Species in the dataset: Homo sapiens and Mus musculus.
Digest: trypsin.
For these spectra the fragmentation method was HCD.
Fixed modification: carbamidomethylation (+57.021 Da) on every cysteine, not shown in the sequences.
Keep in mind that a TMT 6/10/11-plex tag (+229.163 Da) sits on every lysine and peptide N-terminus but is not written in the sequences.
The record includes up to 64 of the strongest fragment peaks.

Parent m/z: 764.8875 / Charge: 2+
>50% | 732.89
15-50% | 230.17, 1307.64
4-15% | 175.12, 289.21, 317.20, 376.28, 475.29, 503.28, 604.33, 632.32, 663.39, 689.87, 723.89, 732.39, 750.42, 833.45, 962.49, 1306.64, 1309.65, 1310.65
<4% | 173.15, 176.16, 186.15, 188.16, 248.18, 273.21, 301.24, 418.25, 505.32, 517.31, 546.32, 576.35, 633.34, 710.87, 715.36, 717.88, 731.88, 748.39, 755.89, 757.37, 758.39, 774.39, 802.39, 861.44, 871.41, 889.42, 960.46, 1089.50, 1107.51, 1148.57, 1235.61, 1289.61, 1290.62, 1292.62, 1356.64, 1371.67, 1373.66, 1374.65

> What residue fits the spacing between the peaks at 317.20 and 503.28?
The gap equals 186.08 and corresponds to tryptophan (W), which has a residue mass of 186.08.

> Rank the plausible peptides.
* SWEM[Oxidation]SSAEK 0.99

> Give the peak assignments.
| m/z | ion |
|---|---|
| 376.28 | y1 +K |
| 505.32 | y2 +E |
| 576.35 | y3 +A |
| 663.39 | y4 +S |
| 750.42 | y5 +S |
| 317.20 | b1 +S |
| 503.28 | b2 +W |
| 632.32 | b3 +E |
| 833.45 | y6-CH4SO |
| 962.49 | y7-CH4SO |
| 1148.57 | y8-CH4SO |
| 715.36 | b4-CH4SO |
| 802.39 | b5-CH4SO |
| 889.42 | b6-CH4SO |
| 960.46 | b7-CH4SO |
| 1089.50 | b8-CH4SO |
| 289.21 | a1 |
| 475.29 | a2 |
| 604.33 | a3 |
| 732.89 | prec-CH4SO(2+) |
| 755.89 | prec-H2O(2+) |
| 230.17 | intact tag |

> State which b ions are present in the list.
b1, b2 and b3.

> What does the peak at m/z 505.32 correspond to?
The identity of the m/z 505.32 peak is y2: the last 2 residues (EK), charge 1+.